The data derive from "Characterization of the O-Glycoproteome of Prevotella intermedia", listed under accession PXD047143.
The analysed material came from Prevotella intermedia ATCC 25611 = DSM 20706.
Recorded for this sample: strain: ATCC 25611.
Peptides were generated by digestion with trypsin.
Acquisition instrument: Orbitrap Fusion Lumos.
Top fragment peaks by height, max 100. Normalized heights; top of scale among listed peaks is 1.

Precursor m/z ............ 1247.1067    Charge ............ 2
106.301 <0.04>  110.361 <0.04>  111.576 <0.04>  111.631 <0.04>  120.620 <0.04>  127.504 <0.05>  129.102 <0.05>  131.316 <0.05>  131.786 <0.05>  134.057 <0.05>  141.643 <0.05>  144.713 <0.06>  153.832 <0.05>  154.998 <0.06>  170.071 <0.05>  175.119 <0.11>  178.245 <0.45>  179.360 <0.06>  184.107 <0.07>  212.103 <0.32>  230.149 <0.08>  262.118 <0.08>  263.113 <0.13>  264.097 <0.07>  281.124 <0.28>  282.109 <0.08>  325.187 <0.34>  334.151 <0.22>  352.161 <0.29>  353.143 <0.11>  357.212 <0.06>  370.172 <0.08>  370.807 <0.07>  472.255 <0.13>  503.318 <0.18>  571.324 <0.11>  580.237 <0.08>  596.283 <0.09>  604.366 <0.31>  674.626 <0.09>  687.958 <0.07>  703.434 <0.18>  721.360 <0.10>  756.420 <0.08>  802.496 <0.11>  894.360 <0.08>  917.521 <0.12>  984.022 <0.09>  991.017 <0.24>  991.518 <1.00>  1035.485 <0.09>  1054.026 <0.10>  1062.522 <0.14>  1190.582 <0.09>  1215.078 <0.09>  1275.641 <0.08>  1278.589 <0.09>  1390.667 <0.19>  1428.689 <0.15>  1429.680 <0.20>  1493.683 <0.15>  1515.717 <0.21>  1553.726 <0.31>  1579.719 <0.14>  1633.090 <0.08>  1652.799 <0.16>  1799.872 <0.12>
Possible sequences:
* NPSAPLNFVYDENDDVVTKVEK | 0.99
Monoisotopic mass: 2492.2071 Da
Share of listed intensity explained: 42%
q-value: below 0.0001
Protein match: Formate--tetrahydrofolate ligase (fhs, A0A2D3NBK1)
Precursor neutral mass: 2492.199 Da
Order not fixed by the main ion series: N1-P2, S3-A4, P5-N7, E12-D14, K19-K22
Matched peaks: y4 = 503.318; y5 = 604.366; y6 = 703.434; y7 = 802.496; y8 = 917.521; y11 = 1275.641; y12 = 1390.667; y13 = 1553.726; y14 = 1652.799; y15 = 1799.872; y18^2+ = 1062.522; b2 = 212.103; b4 = 370.172; y1-18 = 129.102; y3-18 = 357.212; b3-18 = 281.124; b3-17 = 282.109; b4-18 = 352.161; b4-17 = 353.143; a2 = 184.107; int. PLN = 325.187; int. PLNF = 472.255; int. PLNFV = 571.324